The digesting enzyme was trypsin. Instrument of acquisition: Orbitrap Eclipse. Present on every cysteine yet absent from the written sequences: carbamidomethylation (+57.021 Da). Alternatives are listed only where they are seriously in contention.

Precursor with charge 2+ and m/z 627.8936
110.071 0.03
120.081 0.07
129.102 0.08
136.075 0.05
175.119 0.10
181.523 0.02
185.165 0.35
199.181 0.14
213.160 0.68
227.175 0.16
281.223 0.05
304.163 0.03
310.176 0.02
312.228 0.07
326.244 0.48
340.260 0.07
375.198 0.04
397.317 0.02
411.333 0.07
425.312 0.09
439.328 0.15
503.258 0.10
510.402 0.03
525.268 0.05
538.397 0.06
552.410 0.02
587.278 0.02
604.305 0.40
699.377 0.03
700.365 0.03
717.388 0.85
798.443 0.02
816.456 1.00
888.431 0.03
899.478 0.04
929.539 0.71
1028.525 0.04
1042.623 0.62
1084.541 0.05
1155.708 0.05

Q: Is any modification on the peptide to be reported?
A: No, none to report.

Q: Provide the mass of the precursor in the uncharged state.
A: It comes to 1253.773 Da, via (m/z − 1.00728) × 2.

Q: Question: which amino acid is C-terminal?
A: R = arginine.

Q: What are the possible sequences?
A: VLLLVLTQAER
Match probability: 99%

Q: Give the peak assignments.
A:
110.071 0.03 ?
120.081 0.07 ?
129.102 0.08 ?
136.075 0.05 ?
175.119 0.10 y1
181.523 0.02 ?
185.165 0.35 a2
199.181 0.14 LL-CO internal
213.160 0.68 b2
227.175 0.16 LL internal
281.223 0.05 ?
304.163 0.03 y2
310.176 0.02 ?
312.228 0.07 ?
326.244 0.48 b3
340.260 0.07 LLL internal
375.198 0.04 y3
397.317 0.02 ?
411.333 0.07 a4
425.312 0.09 ?
439.328 0.15 b4
503.258 0.10 y4
510.402 0.03 a5
525.268 0.05 ?
538.397 0.06 b5
552.410 0.02 ?
587.278 0.02 y5-NH3
604.305 0.40 y5
699.377 0.03 y6-H2O
700.365 0.03 y6-NH3
717.388 0.85 y6
798.443 0.02 y7-H2O
816.456 1.00 y7
888.431 0.03 ?
899.478 0.04 ?
929.539 0.71 y8
1028.525 0.04 ?
1042.623 0.62 y9
1084.541 0.05 ?
1155.708 0.05 y10

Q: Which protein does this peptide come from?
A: Signal recognition particle subunit SRP68 (TGME49_258070, S8F3W3), residues 80 to 90.

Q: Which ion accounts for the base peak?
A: mz=816.456; ion=y7; description=the last 7 residues (VLTQAER), charge 1+